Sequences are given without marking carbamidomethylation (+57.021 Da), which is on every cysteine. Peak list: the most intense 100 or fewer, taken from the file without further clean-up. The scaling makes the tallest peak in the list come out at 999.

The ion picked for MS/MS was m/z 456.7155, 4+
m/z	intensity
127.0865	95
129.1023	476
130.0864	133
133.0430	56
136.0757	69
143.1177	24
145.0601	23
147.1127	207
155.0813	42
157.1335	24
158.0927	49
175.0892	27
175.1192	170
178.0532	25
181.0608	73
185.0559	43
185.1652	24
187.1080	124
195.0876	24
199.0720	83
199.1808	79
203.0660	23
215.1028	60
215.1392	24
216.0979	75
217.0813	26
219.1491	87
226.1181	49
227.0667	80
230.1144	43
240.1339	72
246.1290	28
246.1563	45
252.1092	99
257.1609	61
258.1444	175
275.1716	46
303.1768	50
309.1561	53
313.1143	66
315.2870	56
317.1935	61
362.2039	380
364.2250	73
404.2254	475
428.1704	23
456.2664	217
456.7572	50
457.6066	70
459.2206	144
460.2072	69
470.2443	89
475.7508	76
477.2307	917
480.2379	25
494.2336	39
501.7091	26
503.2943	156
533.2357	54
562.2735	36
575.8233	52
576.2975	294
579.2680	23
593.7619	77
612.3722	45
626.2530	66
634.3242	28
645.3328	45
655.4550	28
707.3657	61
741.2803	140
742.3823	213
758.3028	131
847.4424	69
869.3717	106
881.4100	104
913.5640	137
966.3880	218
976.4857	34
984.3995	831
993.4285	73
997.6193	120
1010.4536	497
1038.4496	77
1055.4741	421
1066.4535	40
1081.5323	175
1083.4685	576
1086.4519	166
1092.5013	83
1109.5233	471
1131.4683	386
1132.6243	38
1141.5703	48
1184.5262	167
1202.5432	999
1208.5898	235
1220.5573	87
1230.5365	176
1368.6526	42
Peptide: EDENRDKDVFVDSQK (0.90)
Mass error: -0.2 ppm
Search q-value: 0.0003
Taxon: Nematostella vectensis
Observed mass: 1822.833 Da
Fragment ions: y(4) = 477.2307 | b(8)-H2O = 984.3995 | b(9)-H2O = 1083.4685 | y(1)-H2O = 129.1023 | y(3) = 362.2039 | y(5) = 576.2975 | y(1) = 147.1127 | b(10)-H2O = 1230.5365 | y(2)-NH3 = 258.1444 | y(4)-H2O = 459.2206 | b(6)-H2O = 741.2803 | y(1)-NH3 = 130.0864 | b(7)-H2O = 869.3717 | b(2)-H2O = 227.0667 | y(4)-NH3 = 460.2072 | b(5)-H2O = 626.2530 | y(2)-H2O = 257.1609 | y(2) = 275.1716 | y(4)-H2O^2 = 230.1144 | b(8)^2 = 501.7091 | a(2) = 217.0813

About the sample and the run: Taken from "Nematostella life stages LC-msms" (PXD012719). Origin (species): Nematostella vectensis. Digestion enzyme: trypsin. The mass spectrometer was Q Exactive. Where isotope peaks gave a fragment's charge, it was converted to its singly charged m/z.